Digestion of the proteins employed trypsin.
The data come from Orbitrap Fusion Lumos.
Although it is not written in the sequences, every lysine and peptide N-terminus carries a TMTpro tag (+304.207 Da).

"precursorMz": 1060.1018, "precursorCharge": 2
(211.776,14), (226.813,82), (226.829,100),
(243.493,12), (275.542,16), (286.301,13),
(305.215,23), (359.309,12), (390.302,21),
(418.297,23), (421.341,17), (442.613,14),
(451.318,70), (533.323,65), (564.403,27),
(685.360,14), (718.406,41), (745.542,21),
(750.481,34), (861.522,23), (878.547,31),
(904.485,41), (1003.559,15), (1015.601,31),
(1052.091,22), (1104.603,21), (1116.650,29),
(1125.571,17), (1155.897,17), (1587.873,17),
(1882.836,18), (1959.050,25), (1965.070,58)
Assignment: IDGQWVTHQWLK
Match confidence: 99%
Modifications: only the fixed ones
Precursor error: +0.9 ppm
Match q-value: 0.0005
Stretches of unproven order: G3-Q4
Peak identities:
  451.318 y1
  533.323 b2
  718.406 b4
  904.485 b5
  750.481 y3
  878.547 y4
  1015.601 y5
  1116.650 y6
  564.403 y2
  418.297 b1
  305.215 cleaved tag
  861.522 y4-NH3
  390.302 a1
  1104.603 b7
  1003.559 b6
  685.360 b9(2+)